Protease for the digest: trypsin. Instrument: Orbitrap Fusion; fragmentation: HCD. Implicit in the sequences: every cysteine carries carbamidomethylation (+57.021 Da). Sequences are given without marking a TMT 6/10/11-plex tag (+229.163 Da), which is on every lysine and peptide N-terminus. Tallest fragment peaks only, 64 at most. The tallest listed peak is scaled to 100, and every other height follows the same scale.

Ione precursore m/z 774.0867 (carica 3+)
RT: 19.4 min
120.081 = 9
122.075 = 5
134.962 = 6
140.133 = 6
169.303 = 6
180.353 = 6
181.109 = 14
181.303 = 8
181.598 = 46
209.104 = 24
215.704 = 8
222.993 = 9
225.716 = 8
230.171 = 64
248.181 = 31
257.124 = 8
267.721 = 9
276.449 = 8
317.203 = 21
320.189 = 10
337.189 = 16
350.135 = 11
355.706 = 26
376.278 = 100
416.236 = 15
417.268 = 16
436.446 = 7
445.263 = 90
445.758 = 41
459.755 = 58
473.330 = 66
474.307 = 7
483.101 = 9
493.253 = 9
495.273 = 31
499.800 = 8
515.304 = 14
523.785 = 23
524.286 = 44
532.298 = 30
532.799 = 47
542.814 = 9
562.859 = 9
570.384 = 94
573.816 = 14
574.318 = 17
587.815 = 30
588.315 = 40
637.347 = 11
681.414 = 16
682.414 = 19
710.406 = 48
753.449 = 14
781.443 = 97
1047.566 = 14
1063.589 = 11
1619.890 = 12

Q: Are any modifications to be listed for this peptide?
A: No modification to report.

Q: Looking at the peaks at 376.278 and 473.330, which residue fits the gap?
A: That is a gap of 97.052, so it matches proline (P) (residue mass 97.053).

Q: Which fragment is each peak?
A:
- y1 +K, 376.278
- y2 +P, 473.330
- y3 +P, 570.384
- y7, 1047.566
- y7++, 524.286
- b1 +S, 317.203
- b2 +Q, 445.263
- b5 +PPA, 710.406
- b6 +A, 781.443
- b7++ +H, 459.755
- b8++ +A, 495.273
- b9++ +G, 523.785
- b10++ +Q, 587.815
- b11++ +V, 637.347
- y4-NH3, 681.414
- a2, 417.268
- a5, 682.414
- a6, 753.449
- internal AH-CO, 181.109
- internal AH, 209.104
- internal AGQ, 257.124
- internal PPAA, 337.189
- internal YGE, 350.135
- whole tag, 230.171
- b10++ 13C, 588.315

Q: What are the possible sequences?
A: SQPPAAHAGQVYGEQPPK
Confidence: 99%